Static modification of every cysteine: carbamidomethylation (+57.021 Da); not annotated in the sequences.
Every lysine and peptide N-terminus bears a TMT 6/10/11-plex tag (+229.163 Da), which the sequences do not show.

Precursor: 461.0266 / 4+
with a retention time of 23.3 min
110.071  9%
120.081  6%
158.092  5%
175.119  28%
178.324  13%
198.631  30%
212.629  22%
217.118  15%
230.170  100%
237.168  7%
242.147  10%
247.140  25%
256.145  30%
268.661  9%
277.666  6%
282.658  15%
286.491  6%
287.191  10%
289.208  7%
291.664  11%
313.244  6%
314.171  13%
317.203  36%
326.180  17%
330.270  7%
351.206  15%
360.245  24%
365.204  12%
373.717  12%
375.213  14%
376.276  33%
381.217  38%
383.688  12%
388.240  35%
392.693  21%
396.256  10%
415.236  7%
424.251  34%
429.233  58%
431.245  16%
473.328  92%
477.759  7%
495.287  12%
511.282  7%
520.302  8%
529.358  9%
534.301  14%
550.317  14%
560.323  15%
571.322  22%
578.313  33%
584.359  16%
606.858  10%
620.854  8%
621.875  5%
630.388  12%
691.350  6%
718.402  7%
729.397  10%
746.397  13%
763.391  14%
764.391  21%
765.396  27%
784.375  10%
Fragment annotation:
110.071  Imm-H
212.629  b2(2+)
230.170  cleaved tag
237.168  y2(2+)
247.140  b3-18(2+)
256.145  b3(2+)
282.658  b4-18(2+)
287.191  b1
291.664  b4(2+)
376.276  y1
381.217  b7(3+)
383.688  b6-18(2+)
392.693  b6(2+)
396.256  a2
424.251  b2
473.328  y2
511.282  b3
529.358  y5(2+)
560.323  internal-SDK
571.322  b7(2+)
584.359  y3-17
620.854  b8(2+)
621.875  y7-17(2+)
630.388  y7(2+)
784.375  b6
Peptide: GHSASDKVQPK, probability 0.99
Mods: only the fixed ones
Monoisotopic mass: 1840.0775 Da
Backbone bonds with an ion: 9 of 10
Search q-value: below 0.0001
Taxon: Homo sapiens
Measured neutral mass: 1840.077 Da

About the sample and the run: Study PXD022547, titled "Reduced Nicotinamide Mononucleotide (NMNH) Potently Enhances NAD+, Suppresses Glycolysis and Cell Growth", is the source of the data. The sample derives from Homo sapiens. The sample: material: cultured cells. Protease for the digest: trypsin. Instrument = Orbitrap Fusion Lumos; fragmentation = HCD.